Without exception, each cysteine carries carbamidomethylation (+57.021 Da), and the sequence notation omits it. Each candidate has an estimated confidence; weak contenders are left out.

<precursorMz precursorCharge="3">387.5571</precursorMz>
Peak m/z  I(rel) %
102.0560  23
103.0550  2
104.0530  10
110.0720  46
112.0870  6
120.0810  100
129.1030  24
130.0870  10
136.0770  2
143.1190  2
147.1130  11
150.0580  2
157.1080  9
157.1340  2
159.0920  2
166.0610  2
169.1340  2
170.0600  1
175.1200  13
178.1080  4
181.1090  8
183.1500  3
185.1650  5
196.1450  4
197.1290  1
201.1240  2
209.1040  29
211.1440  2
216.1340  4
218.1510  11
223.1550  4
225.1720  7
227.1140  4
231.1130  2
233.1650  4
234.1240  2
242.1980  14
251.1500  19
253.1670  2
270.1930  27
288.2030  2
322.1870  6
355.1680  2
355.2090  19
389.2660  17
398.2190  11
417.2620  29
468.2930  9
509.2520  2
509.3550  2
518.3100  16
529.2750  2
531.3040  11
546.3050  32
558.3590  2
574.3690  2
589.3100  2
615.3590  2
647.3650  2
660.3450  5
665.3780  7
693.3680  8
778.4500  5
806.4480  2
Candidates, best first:
* RLFEFLHAK (confident, 99%)
Modified residues: none; Intensity explained: 80%; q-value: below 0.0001; Protein's organism: Neurospora crassa; Observed mass: 1159.649 Da; Order taken from the database: R1-L2
Ions assigned: 102.0560 E immonium; 110.0720 H immonium; 112.0870 R-NH3 immonium; 120.0810 F immonium; 129.1030 y(1)-H2O; 130.0870 y(1)-NH3; 147.1130 y(1); 178.1080 y(3)++; 181.1090 int(HA-CO); 201.1240 y(2)-NH3; 209.1040 int(HA); 218.1510 y(2); 223.1550 int(LH-CO); 242.1980 a(2); 251.1500 int(LH); 253.1670 b(2)-NH3; 270.1930 b(2); 322.1870 int(LHA); 355.2090 y(3); 389.2660 a(3); 398.2190 int(FLH); 417.2620 b(3); 468.2930 y(4); 518.3100 a(4); 529.2750 b(4)-NH3; 546.3050 b(4); 615.3590 y(5); 665.3780 a(5); 693.3680 b(5); 806.4480 b(6)

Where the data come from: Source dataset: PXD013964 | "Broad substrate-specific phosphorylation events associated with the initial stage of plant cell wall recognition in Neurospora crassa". The biological source of the sample is Neurospora crassa. Recorded for this sample: strain: FGSC 2489; genotype: wild type; medium: Vogel's salts, pre-grown on 2% sucrose; treatment: D-galacturonic acid + L-rhamnose; dose: 1 mM each; time: 2 minute. Protein digestion was performed with trypsin. Analysis was carried out on Q Exactive.